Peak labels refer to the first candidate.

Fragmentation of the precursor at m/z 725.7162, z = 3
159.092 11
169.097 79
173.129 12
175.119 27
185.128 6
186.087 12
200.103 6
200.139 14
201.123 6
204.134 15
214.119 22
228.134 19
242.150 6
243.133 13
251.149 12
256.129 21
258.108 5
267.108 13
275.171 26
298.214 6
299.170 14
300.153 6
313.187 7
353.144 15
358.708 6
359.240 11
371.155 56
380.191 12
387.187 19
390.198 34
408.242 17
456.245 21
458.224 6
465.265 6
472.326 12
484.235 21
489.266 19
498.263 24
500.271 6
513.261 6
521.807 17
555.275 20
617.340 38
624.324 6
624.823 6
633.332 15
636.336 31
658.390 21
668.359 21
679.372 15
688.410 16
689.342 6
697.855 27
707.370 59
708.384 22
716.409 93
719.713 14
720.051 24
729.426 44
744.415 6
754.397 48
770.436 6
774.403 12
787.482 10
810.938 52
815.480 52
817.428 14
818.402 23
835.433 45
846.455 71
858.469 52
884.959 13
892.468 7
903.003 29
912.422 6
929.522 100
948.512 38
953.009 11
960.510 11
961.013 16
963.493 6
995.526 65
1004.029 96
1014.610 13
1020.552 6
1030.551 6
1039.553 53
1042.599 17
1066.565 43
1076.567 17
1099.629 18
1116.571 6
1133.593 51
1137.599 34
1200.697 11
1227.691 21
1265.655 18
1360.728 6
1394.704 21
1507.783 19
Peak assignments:
y1: 175.119
y3: 359.240
y4: 472.326
y6: 658.390
y7: 729.426
y8: 858.469
y9: 995.526
y9++: 498.263
y10: 1066.565
y11: 1137.599
y12: 1265.655
y12++: 633.332
y13: 1394.704
y13++: 697.855
y14: 1507.783
y14++: 754.397
y15++: 810.938
y16++: 846.455
y17++: 903.003
y18++: 960.510
y19++: 1004.029
y20++: 1039.553
b2: 169.097
b3: 256.129
b4: 371.155
b5: 484.235
b6: 555.275
b7: 668.359
y9-H2O++: 489.266
y12-H2O++: 624.324
y12-NH3++: 624.823
y13-NH3++: 689.342
y20-H2O++: 1030.551
b4-H2O: 353.144
b9-H2O: 892.468
a3: 228.134
a5: 456.245
precursor-H2O+++: 719.713
precursor-NH3+++: 720.051
internal LA: 185.128
internal QA: 200.103
internal LE: 243.133
internal EQ: 258.108
internal HE: 267.108
internal LAL: 298.214
internal DLA: 300.153
internal ASDL: 387.187
y18++ isotope: 961.013
Proposed peptides:
1. PASDLALLEQAAHEAGEIALR [99%]
Mods: none
Calculated monoisotopic mass: 2174.1331 Da
Explained intensity: 54%
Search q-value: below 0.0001
Protein's organism: Paracoccus denitrificans
Order taken from the database: G16-E17, A19-L20

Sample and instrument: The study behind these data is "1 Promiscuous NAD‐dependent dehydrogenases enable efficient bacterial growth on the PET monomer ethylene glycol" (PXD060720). The analysed material came from Paracoccus denitrificans SD1. Recorded for this sample: material: cells. Proteolysis: trypsin. Data were collected with HCD fragmentation on Orbitrap Exploris 480.